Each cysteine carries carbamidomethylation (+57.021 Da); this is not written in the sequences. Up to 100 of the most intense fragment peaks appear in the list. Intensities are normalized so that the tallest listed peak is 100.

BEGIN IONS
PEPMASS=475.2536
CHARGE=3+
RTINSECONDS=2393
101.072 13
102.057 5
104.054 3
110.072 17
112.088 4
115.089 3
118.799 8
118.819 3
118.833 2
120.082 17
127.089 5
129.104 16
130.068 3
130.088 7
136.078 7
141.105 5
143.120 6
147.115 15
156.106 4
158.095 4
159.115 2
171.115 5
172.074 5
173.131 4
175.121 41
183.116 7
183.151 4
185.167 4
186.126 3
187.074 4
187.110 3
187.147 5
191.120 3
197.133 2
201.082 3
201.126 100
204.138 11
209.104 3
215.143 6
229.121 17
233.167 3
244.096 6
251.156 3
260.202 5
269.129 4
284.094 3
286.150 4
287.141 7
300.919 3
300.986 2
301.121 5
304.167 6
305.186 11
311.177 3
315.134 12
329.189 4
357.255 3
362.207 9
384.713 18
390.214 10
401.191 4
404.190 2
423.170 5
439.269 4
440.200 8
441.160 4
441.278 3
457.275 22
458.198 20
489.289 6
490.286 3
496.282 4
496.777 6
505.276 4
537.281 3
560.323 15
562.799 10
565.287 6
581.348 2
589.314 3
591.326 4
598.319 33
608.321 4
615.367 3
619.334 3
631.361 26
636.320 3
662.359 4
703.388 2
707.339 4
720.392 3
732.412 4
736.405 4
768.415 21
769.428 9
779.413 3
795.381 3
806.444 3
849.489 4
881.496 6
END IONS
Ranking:
  DLADQLHAAVGASR (very high)
Modified residues: none | Molecular formula: C59H98N20O21 | Calculated mass: 1422.7215 Da | Error: +12.2 ppm | Matched intensity: 50% | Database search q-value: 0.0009 | Protein's organism: Homo sapiens | Cleavage: one end was not made by the enzyme | Order not fixed by the main ion series: D1-L2, D4-Q5, G11-S13
Annotated peaks: 201.13: a(2), 175.12: y(1), 598.32: y(12)²⁺, 631.36: y(7), 768.42: y(8), 384.71: y(8)²⁺, 229.12: b(2), 110.07: immonium H, 560.32: y(6), 101.07: immonium Q, 315.13: internal ADQ, 562.80: y(11)²⁺, 390.21: y(4), 496.78: y(10)-NH3²⁺, 489.29: y(5), 143.12: internal AV-CO, 244.10: internal DQ, 881.50: y(9), 171.12: internal AV, 112.09: immonium R-NH3, 158.10: y(1)-NH3, 496.28: y(10)-H2O²⁺, 187.07: internal AD, 209.10: internal HA, 537.28: b(11)-H2O²⁺, 589.31: y(12)-H2O²⁺

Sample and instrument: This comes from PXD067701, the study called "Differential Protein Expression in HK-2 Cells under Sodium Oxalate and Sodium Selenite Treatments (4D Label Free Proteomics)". Species sampled: Homo sapiens. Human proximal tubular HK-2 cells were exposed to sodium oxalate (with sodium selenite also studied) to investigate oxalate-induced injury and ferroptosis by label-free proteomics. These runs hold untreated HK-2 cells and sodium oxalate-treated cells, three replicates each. Enzymatic digestion was performed using trypsin. The fragmentation method was HCD, and the measurements were made on Q Exactive.